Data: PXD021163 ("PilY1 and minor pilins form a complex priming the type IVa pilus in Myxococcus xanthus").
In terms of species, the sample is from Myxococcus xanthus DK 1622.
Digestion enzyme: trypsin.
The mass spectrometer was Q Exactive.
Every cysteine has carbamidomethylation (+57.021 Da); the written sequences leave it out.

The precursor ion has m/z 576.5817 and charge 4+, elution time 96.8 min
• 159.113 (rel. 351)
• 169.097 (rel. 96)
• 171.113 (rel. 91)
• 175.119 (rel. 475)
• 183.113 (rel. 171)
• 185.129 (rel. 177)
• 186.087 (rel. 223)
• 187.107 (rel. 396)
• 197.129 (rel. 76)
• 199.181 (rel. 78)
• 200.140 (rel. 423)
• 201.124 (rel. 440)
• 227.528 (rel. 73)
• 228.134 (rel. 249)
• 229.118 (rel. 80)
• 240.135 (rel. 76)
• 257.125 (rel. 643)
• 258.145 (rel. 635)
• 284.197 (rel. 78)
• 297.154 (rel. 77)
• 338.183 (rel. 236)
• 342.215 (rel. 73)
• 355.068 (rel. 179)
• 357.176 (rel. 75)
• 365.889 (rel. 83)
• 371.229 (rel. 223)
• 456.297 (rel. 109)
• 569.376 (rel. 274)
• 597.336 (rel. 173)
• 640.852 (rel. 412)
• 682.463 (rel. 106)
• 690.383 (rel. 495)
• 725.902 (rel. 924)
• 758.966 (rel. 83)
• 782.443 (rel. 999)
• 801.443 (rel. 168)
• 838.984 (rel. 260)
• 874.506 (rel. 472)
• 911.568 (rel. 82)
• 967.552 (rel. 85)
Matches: {"AANLSVAIIAVSGHVVPEMLRR": "confident"}
PTMs: none
Calculated mass: 2302.2944 Da
Share of listed intensity explained: 85%
Cleavages seen: 11 of 21
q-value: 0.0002
Protein match: Response regulator (MXAN_0460, Q1DF43)
Protein positions: 195-216
Organism: Myxococcus xanthus
Measured neutral mass: 2302.298 Da
Annotated peaks:
• 159.113 (rel. 351) "int(SV-CO)"
• 169.097 (rel. 96) "int(SV-H2O)"
• 171.113 (rel. 91) "int(VA)"
• 175.119 (rel. 475) "y1+"
• 183.113 (rel. 171) "int(LS-H2O)"
• 185.129 (rel. 177) "int(AI)"
• 186.087 (rel. 223) "int(AN)"
• 187.107 (rel. 396) "int(SV)"
• 197.129 (rel. 76) "int(VP)"
• 199.181 (rel. 78) "unassigned"
• 200.140 (rel. 423) "int(NL-CO)"
• 201.124 (rel. 440) "int(LS)"
• 227.528 (rel. 73) "unassigned"
• 228.134 (rel. 249) "int(NL)"
• 229.118 (rel. 80) "unassigned"
• 240.135 (rel. 76) "int(SVA-H2O)"
• 257.125 (rel. 643) "b3+"
• 258.145 (rel. 635) "int(SVA)"
• 284.197 (rel. 78) "int(VAI)"
• 297.154 (rel. 77) "unassigned"
• 338.183 (rel. 236) "unassigned"
• 342.215 (rel. 73) "unassigned"
• 355.068 (rel. 179) "unassigned"
• 357.176 (rel. 75) "unassigned"
• 365.889 (rel. 83) "unassigned"
• 371.229 (rel. 223) "int(LSVA)"
• 456.297 (rel. 109) "unassigned"
• 569.376 (rel. 274) "unassigned"
• 597.336 (rel. 173) "y10++"
• 640.852 (rel. 412) "y11++"
• 682.463 (rel. 106) "unassigned"
• 690.383 (rel. 495) "y12++"
• 725.902 (rel. 924) "y13++"
• 758.966 (rel. 83) "unassigned"
• 782.443 (rel. 999) "y14++"
• 801.443 (rel. 168) "y6+"
• 838.984 (rel. 260) "y15++"
• 874.506 (rel. 472) "y16++"
• 911.568 (rel. 82) "unassigned"
• 967.552 (rel. 85) "y18++"